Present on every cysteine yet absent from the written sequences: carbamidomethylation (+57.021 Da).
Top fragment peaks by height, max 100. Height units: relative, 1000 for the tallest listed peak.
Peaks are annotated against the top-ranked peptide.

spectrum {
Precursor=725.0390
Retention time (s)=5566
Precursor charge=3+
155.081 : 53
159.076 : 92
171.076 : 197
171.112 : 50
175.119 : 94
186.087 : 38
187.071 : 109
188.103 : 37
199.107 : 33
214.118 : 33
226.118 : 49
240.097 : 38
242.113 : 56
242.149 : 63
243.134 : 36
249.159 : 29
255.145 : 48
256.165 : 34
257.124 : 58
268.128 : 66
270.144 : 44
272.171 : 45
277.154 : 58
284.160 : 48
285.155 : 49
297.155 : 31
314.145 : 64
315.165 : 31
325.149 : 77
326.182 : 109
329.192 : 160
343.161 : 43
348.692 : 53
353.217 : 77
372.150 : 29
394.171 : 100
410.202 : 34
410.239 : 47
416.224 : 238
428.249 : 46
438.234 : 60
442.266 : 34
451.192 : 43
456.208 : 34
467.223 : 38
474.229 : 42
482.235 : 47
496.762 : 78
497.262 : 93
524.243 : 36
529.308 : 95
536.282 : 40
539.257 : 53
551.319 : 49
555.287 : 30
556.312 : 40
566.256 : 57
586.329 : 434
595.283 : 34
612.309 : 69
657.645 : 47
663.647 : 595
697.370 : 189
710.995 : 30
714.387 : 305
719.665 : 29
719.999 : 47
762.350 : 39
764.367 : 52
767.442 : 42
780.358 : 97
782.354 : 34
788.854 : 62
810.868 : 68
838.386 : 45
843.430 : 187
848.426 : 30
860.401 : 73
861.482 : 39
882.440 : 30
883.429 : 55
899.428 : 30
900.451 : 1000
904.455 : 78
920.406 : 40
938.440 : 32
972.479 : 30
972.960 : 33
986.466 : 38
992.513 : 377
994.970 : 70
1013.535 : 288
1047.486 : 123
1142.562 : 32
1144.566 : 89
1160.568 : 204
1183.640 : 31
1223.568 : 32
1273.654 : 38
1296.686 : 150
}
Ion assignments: y1 +R = 175.119; y2 +P = 272.171; y3 +G = 329.192; y4 +S = 416.224; y5 +I = 529.308; y6 +G = 586.329; y7 +Q = 714.387; y8 +E = 843.430; y9 +G = 900.451; y10 +I = 1013.535; y12 +GL = 1183.640; y13 +P(+15.99) = 1296.686; y14++ +P = 697.370; b3 +GAQ = 257.124; b4 +G = 314.145; b6 +PA = 482.235; b7 +G = 539.257; b10 +P(+15.99)AG = 780.358; b13 +PP(+15.99)G = 1047.486; b14 +L = 1160.568; b15 +I = 1273.654; y2-NH3 = 255.145; y6-NH3++ = 285.155; y7-H2O++ = 348.692; y9-H2O = 882.440; y9-NH3 = 883.429; b3-NH3 = 240.097; b5-NH3 = 394.171; b10-H2O = 762.350; b14-H2O = 1142.562; int(GP) = 155.081; int(GE-CO) = 159.076; int(GP(+15.99)) = 171.076; int(GL) = 171.112; int(QG) = 186.087; int(GE) = 187.071; int(GPA) = 226.118; int(AGP(+15.99)) = 242.113; int(GPP(+15.99)) = 268.128; int(P(+15.99)GL) = 284.160; int(GISG) = 315.165; int(GPP(+15.99)G) = 325.149; int(GEQG) = 372.150; int(PAGP(+15.99)A) = 410.202; int(PAGP(+15.99)AG) = 467.223; int(PP(+15.99)GLIG) = 551.319
Plausible peptides:
* GAQGPAGP(+15.99)AGPP(+15.99)GLIGEQGISGPR, leaning, 65%
Neutral mass: 2172.095 Da

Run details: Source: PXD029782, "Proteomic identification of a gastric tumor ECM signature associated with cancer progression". The material is from Homo sapiens. Conditions of this sample: material: normal distant gastric mucosa ECM (decellularized); clinical group: gastric adenocarcinoma patient. Proteolytic enzyme: trypsin. Acquisition details: instrument Q Exactive, fragmentation HCD.